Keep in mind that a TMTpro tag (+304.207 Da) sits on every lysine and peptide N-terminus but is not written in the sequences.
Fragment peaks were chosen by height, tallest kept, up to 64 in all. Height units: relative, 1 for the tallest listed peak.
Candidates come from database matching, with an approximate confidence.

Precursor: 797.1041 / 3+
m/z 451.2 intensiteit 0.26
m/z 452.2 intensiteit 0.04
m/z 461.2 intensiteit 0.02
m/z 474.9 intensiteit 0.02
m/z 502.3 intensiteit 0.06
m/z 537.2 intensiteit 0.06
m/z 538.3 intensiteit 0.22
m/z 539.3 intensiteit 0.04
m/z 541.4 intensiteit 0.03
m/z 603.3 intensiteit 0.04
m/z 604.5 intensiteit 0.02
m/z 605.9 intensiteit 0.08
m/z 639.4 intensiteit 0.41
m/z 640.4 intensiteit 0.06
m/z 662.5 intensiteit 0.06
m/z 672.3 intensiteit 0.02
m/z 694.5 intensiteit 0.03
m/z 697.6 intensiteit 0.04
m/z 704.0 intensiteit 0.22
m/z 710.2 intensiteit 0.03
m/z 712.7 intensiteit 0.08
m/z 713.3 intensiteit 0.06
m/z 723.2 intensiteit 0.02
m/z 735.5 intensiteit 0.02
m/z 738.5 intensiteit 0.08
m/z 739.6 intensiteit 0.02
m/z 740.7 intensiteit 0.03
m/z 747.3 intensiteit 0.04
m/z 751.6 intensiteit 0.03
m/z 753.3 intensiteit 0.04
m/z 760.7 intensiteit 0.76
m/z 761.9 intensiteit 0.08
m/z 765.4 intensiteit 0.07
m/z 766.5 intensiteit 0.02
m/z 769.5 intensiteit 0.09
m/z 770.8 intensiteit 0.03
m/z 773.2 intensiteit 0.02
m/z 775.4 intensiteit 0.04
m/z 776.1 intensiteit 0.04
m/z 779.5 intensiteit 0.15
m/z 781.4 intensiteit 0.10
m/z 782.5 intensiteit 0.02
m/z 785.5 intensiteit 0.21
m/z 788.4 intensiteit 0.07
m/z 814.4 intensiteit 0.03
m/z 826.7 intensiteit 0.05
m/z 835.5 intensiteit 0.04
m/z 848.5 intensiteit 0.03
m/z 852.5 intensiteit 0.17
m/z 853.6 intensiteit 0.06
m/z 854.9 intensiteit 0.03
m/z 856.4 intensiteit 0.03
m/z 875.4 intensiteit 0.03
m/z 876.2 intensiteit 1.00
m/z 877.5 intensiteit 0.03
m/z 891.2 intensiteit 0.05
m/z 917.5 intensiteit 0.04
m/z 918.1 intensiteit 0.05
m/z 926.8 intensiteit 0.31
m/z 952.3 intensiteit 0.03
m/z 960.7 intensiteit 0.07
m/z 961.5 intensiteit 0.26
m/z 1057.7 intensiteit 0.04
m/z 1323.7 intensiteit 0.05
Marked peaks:
  451.2 y1 +K
  538.3 y2 +S
  639.4 y3 +T
  738.5 y4 +V
  852.5 y5 +N
  848.5 y12 2+
  694.5 b3 +FLE
  605.9 b7 2+
  1323.7 b8 +I
  662.5 b8 2+
  769.5 b10 2+ +TI
  876.2 b12 2+ +NV
  926.8 b13 2+ +T
  704.0 b9-H2O 2+
  760.7 b10-H2O 2+
  539.3 y2 isotope
  640.4 y3 isotope
  739.6 y4 isotope
  853.6 y5 isotope
Candidate sequences:
1) FLEEEEEITINVTSK: 99%
Molecular formula: C94[13C]14H175N19[15N]4O36 | Protein's organism: Mus musculus | Measured neutral mass: 2388.290 Da | Order not shown by the fragments: F1-E3, T9-I10

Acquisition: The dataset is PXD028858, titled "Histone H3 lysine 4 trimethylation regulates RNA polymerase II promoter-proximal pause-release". The analysed material came from Mus musculus. Sample details: strain: E14 embryonic stem cells, DPY30-mAID; material: cells; extract: immunoprecipitate; mixed conditions: vehicle (DMSO) 0 h and auxin 8 h; anti-RNA polymerase II and IgG control pull-downs. Digestion was done with trypsin. How were the spectra acquired? On Orbitrap Fusion Lumos, using CID. Expect fragment mass errors of up to 0.5 m/z.